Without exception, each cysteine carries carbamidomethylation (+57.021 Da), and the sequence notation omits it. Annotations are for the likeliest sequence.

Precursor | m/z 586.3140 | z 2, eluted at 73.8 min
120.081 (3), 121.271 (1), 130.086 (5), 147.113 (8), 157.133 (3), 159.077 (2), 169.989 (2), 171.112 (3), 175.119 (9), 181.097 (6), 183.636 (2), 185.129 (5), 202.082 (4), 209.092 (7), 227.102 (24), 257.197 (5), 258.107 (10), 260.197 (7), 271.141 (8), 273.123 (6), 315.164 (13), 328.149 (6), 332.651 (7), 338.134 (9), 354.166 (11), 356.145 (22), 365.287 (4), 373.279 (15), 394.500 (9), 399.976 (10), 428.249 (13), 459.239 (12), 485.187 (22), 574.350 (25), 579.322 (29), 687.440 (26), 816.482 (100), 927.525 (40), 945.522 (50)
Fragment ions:
ion	m/z
y1	147.11
y2	260.20
y3	373.28
y5	574.35
y6	687.44
y7	816.48
y8	945.52
b2	227.10
b3	356.15
b4	485.19
y1-NH3	130.09
b2-H2O	209.09
b3-H2O	338.13
a3	328.15
internal-SN	202.08
internal-LSN	315.16
internal-LSNL	428.25
Likeliest peptide: (+27.99)-TPEELSNLIK
Est. probability: 85%
PTMs: formylation on the N-terminus
Chemical formula: C51H86N12O19
Monoisotopic mass: 1170.6132 Da
Precursor error: +0.2 ppm
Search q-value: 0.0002
From protein: ATP synthase subunit alpha, chloroplastic (atpA, P26526)
Location: 5-14
Observed mass: 1170.613 Da

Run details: The sample was sourced from Chlamydomonas reinhardtii. Sample details: material: cells, membrane-enriched pellet; treatment: UV-B; time: 16 h; medium: High Salt Medium. Protease for the digest: trypsin. MS instrument: Q Exactive HF.